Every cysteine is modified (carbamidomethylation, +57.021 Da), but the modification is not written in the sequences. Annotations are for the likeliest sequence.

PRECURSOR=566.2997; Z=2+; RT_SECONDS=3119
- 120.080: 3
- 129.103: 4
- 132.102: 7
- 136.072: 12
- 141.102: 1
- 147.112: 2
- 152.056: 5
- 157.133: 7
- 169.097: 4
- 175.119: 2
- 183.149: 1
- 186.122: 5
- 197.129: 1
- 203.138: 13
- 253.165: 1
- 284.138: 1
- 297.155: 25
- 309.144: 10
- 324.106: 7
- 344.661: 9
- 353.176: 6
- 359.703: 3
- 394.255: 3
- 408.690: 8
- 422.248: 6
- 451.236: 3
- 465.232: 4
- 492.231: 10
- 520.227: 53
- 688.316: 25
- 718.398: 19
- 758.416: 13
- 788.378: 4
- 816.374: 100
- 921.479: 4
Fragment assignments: 132.10 -> y1; 141.10 -> internal-PA-CO; 169.10 -> internal-PA; 197.13 -> internal-PV; 203.14 -> y2; 297.16 -> internal-PAQ; 309.14 -> b5^2; 324.11 -> b2; 344.66 -> b6^2; 359.70 -> b7-H3PO4^2; 408.69 -> b7^2; 422.25 -> b4-H3PO4; 465.23 -> b8^2; 492.23 -> a4; 520.23 -> b4; 688.32 -> b6; 718.40 -> b7-H3PO4; 788.38 -> a7; 816.37 -> b7
Candidate: RS[Phospho]PVPAQIAI
Conf.: 99%
PTMs: phosphorylation on S2
Molecular formula: C47H83N14O16P
Calculated monoisotopic mass: 1130.5849 Da
Share of listed intensity explained: 81%
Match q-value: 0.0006
Protein: Eukaryotic translation initiation factor 4 gamma 3 (EIF4G3, O43432)
Residues: 494-503
Taxon: Homo sapiens
Measured neutral mass: 1130.585 Da

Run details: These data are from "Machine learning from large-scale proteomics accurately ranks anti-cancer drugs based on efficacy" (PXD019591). This sample is of Homo sapiens origin. The sample: material: cancer cell line. Proteins were subjected to digestion with trypsin. What were the spectra measured on? Q Exactive Plus.